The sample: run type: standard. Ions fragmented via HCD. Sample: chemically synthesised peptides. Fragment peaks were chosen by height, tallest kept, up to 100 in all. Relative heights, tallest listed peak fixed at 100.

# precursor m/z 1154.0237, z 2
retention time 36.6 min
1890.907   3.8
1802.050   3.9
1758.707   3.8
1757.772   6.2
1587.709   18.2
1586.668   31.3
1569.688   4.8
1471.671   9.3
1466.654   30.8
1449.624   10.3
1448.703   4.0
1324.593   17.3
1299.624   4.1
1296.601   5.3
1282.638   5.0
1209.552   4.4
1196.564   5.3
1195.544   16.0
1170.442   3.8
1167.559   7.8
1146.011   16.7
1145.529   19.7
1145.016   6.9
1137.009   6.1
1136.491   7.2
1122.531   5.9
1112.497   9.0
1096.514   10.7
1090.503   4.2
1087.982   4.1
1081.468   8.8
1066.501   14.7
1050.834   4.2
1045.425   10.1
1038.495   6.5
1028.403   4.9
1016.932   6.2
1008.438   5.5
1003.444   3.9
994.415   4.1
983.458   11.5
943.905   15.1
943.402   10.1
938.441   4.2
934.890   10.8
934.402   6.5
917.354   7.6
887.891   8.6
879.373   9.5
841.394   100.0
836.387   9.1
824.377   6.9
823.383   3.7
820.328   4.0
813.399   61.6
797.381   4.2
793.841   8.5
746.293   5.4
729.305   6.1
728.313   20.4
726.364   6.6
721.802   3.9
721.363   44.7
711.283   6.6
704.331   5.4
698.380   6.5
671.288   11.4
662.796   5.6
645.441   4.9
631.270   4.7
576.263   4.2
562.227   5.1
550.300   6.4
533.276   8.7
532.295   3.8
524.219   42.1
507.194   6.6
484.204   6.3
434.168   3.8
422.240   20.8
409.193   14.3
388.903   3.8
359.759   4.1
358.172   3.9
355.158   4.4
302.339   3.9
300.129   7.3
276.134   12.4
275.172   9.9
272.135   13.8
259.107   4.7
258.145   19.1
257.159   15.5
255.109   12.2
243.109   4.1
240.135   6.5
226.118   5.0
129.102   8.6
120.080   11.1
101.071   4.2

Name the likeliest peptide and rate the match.
1. DRHDFGLPQEEFDGNQFQK: 0.99

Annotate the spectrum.
Imm-Q 101.071, Imm-F 120.080, y1-H2O+ 129.102, int PQ 226.118, int NQ 243.109, b2-NH3+ 255.109, y2-H2O+ 257.159, y2-NH3+ 258.145, b2+ 272.135, y2+ 275.172, int QF 276.134, int GNQ 300.129, int PQE 355.158, b3+ 409.193, y3+ 422.240, int FDGN 434.168, int PQEE 484.204, b4-NH3+ 507.194, b4+ 524.219, y4-NH3+ 533.276, y4+ 550.300, int PQEEF 631.270, b11++ 662.796, b5+ 671.288, y6-NH3+ 704.331, b6-NH3+ 711.283, y6+ 721.363, b6+ 728.313, int PQEEFD 746.293, b13++ 793.841, a7+ 813.399, b7-H2O+ 823.383, b7-NH3+ 824.377, y7+ 836.387, b7+ 841.394, b15++ 879.373, b16-H2O++ 934.402, b16-NH3++ 934.890, b8+ 938.441, b16++ 943.402, b16++ M+1 943.905, y8+ 983.458, b17-NH3++ 1008.438, b17++ 1016.932, b9+ 1066.501, y18-NH3++ 1087.982, y18++ 1096.514, y9+ 1112.497, prec-H2O++ 1145.016, prec-NH3++ 1145.529, a10+ 1167.559, b10+ 1195.544, a11+ 1296.601, b11+ 1324.593, y12-NH3+ 1449.624, y12+ 1466.654, b12+ 1471.671, b13-NH3+ 1569.688, b13+ 1586.668, b15+ 1757.772

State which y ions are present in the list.
y2, y3, y4, y6, y7, y8, y9, y12 and y18.

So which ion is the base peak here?
The ion b7+ accounts for m/z 841.394: the first 7 residues (DRHDFGL), charge 1+.